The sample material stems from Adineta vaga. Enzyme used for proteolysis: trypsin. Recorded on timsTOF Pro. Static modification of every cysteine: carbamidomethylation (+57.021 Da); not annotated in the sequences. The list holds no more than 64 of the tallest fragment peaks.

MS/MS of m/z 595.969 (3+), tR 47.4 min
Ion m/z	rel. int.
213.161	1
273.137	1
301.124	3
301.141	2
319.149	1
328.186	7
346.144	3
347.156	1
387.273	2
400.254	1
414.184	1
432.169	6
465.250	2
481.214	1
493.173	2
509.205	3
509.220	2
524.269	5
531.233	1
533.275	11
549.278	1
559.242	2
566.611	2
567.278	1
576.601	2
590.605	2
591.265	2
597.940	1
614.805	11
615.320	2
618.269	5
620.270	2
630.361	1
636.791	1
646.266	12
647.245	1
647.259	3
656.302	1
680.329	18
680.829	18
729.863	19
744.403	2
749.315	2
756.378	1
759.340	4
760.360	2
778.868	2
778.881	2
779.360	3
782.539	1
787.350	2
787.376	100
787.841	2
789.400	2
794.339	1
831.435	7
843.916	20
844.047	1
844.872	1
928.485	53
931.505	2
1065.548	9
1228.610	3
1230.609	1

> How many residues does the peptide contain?
It has 15 residues.

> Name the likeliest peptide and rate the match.
1. VIDVMYHPSNNELVR 99%

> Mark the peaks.
y13++ at 787.376; y8 at 928.485; y14++ at 843.916; y12++ at 729.863; y11++ iso1 at 680.829; y11++ at 680.329; y9++ at 533.275; y10++ at 614.805; y9 at 1065.548; b3 at 328.186; y7 at 831.435; int(MYH) at 432.169; y9-H2O++ at 524.269; int(DVM) at 346.144; int(DVMY) at 509.205; y10 at 1228.610; y3 at 387.273; y13-NH3++ at 778.868; y6 at 744.403; y5 at 630.361; b2 at 213.161